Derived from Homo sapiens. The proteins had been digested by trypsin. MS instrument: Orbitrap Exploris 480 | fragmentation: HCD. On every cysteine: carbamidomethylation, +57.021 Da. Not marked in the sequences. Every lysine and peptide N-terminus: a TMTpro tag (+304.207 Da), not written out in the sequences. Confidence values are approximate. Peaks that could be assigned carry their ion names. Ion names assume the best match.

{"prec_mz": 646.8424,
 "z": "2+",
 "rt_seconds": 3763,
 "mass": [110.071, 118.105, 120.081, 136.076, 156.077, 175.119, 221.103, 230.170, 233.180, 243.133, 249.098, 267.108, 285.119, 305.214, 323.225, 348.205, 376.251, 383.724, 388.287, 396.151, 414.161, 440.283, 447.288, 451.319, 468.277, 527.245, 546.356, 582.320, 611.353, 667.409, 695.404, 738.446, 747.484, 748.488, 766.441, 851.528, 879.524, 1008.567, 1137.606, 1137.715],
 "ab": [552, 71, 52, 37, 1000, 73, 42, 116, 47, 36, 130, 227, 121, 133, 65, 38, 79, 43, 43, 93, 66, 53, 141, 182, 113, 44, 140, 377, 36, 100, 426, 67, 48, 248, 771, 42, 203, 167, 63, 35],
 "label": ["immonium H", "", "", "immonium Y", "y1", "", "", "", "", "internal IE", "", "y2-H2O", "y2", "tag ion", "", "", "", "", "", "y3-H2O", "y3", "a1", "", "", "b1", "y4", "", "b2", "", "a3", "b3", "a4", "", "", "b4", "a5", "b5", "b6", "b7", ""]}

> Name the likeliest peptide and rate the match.
YNLAIEEH
Estimated confidence: 99%
Competing matches: none in contention

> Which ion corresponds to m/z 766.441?
m/z 766.441 is labelled b4, which refers to the first 4 residues (YNLA), charge 1+.